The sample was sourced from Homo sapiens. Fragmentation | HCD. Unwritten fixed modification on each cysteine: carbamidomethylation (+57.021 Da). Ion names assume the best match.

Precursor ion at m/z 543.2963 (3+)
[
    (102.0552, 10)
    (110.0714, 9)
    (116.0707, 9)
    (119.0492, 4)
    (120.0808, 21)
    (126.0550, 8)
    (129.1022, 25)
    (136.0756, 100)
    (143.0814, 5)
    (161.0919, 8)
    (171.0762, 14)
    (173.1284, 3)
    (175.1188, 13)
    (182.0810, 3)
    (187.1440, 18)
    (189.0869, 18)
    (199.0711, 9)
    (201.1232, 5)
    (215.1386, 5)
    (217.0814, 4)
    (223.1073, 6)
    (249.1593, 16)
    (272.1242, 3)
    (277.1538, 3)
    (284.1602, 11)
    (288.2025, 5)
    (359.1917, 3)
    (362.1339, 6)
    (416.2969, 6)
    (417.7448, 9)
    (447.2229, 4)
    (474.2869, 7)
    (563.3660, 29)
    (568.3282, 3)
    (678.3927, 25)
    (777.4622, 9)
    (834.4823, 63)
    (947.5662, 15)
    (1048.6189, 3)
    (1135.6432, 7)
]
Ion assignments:
- y1, 175.12
- y2, 288.20
- y3, 416.30
- y4, 563.37
- y5, 678.39
- y6, 777.46
- y7, 834.48
- y7²⁺, 417.74
- y8, 947.57
- y8²⁺, 474.29
- y9, 1048.62
- y10, 1135.64
- y10²⁺, 568.33
- b2, 217.08
- b2-H2O, 199.07
- b3-H2O, 362.13
- a1, 102.06
- a2, 189.09
- internal IS-CO, 173.13
- internal TI-CO, 187.14
- internal IS, 201.12
- internal TI, 215.14
- internal YI-CO, 249.16
- internal GVD, 272.12
- internal YI, 277.15
- internal STIG, 359.19
- imm(F), 120.08
- imm(Y), 136.08
Peptide matches: {"ESYISTIGVDFKIR": 0.99}
Modified residues: none; Molecular formula: C74H118N18O23; Precursor mass error: +3.3 ppm; Explained intensity: 80%; Order taken from the database: E1-S2, Y3-I4